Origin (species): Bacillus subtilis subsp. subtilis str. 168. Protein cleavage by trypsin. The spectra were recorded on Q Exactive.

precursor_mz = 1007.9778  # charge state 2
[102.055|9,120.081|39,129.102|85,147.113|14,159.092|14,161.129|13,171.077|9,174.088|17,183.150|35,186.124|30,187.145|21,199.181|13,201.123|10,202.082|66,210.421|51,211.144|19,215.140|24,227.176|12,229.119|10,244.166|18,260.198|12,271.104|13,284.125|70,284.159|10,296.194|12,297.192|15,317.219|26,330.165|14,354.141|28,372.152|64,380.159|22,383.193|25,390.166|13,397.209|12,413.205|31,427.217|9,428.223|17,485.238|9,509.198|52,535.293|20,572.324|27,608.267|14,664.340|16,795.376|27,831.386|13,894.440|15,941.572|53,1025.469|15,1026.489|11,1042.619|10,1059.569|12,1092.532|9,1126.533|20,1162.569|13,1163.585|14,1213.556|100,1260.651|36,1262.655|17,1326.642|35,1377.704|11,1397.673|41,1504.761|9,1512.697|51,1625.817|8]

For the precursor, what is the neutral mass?
Evaluating 2 × (m/z − 1.00728) gives 2013.941 Da.

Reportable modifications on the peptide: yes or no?
No, there is none to report.

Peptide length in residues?
19 residues in total.

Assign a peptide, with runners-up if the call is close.
NSSTIDALSTMVMEGSMIK
Confidence in the match: 99%

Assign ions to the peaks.
1213.56 → y11
129.10 → y1-H2O
202.08 → b2
372.15 → b4-H2O
1512.70 → y14
1397.67 → y13
1326.64 → y12
795.38 → y7
535.29 → y5
1126.53 → y10
174.09 → a2
664.34 → y6
894.44 → y8
1025.47 → y9
147.11 → y1
330.17 → internal TID
390.17 → b4
271.10 → b3-H2O
260.20 → y2
102.06 → E immonium
485.24 → b5-H2O
1625.82 → y15

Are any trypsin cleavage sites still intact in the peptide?
The peptide contains none.

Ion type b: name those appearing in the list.
b2 and b4.

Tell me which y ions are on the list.
y1, y2, y5, y6, y7, y8, y9, y10, y11, y12, y13, y14 and y15.

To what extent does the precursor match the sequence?
The expected m/z is 1007.9783, making the error -0.5 ppm.